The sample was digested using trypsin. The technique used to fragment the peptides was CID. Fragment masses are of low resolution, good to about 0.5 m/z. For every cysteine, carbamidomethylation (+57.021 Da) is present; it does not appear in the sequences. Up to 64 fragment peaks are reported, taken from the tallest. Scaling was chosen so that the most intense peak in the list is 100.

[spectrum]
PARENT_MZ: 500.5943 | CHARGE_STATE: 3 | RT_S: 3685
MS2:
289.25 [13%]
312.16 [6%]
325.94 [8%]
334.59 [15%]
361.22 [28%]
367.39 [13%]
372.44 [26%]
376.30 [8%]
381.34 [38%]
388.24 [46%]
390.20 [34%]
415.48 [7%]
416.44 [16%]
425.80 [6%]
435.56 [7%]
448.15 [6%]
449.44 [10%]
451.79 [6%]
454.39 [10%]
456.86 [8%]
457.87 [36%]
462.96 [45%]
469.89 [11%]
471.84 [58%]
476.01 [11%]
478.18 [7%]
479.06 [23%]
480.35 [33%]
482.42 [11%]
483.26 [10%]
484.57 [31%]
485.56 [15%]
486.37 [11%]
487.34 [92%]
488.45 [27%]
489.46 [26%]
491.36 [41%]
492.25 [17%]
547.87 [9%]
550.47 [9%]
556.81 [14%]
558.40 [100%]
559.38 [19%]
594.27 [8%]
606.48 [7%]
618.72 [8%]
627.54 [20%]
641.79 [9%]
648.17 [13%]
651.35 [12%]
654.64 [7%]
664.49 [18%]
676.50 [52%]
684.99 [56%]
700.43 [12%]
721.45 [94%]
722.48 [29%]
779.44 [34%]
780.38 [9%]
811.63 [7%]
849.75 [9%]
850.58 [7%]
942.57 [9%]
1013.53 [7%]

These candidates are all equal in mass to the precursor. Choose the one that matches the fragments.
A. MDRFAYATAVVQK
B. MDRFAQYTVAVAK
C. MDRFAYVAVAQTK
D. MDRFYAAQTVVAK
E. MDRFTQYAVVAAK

E, that is, MDRFTQYAVVAAK.

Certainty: 99%
Peak labels: 289.25 (y3) | 388.24 (y4) | 487.34 (y5) | 558.40 (y6) | 721.45 (y7) | 361.22 (y7^2+) | 476.01 (y9^2+) | 627.54 (y11^2+) | 684.99 (y12^2+) | 651.35 (b5) | 779.44 (b6) | 390.20 (b6^2+) | 942.57 (b7) | 471.84 (b7^2+) | 1013.53 (b8) | 556.81 (b9^2+) | 606.48 (b10^2+) | 641.79 (b11^2+) | 381.34 (b6-H2O^2+) | 462.96 (b7-H2O^2+) | 547.87 (b9-H2O^2+) | 488.45 (y5 isotope) | 559.38 (y6 isotope) | 722.48 (y7 isotope) | 780.38 (b6 isotope)